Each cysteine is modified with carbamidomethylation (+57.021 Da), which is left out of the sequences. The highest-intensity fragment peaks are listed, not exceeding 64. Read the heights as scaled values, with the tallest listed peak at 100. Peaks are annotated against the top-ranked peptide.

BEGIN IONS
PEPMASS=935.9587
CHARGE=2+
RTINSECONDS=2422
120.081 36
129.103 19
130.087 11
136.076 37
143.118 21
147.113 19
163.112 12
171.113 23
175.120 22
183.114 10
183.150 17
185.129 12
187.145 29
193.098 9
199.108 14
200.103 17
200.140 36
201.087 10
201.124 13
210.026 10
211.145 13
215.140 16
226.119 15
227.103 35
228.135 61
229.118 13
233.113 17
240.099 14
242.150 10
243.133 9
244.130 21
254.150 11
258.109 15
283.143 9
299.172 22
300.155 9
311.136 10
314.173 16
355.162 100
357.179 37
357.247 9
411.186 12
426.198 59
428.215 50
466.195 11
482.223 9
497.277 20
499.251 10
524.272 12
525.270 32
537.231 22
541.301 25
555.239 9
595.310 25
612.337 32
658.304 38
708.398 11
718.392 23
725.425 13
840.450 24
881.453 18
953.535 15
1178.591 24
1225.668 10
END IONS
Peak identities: 233.113 (y2), 658.304 (y6), 228.135 (b2), 357.179 (b3), 428.215 (b4), 541.301 (b5), 612.337 (b6), 725.425 (b7), 840.450 (b8), 953.535 (b9), 411.186 (b4-NH3), 524.272 (b5-NH3), 595.310 (b6-NH3), 708.398 (b7-NH3), 200.140 (a2), 299.172 (internal QAV), 300.155 (internal ALD), 314.173 (internal LEA), 355.162 (internal PEQ), 426.198 (internal PEQA), 525.270 (internal PEQAV)
Match: NLEALALDLMEPEQAVD [99%]
PTMs: none; Theoretical neutral mass: 1869.9030 Da; Precursor mass error: -0.1 ppm; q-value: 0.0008; Protein: X-ray repair cross-complementing protein 6 (XRCC6, P12956); Organism: Homo sapiens; Specificity: one end was not made by the enzyme; Residues whose order the peaks leave open: N1-L2, M10-E11, P12-A15, V16-D17

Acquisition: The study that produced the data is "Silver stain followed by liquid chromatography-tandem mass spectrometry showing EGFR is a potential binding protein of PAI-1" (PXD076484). The analysed material came from Homo sapiens. Recorded for this sample: strain: Panc-1; material: pancreatic ductal adenocarcinoma cells; treatment: pull-down with bait Flag-PAI-1; extract: anti-Flag immunoprecipitate. The peptides result from digestion with trypsin. These are HCD spectra acquired on Q Exactive Plus.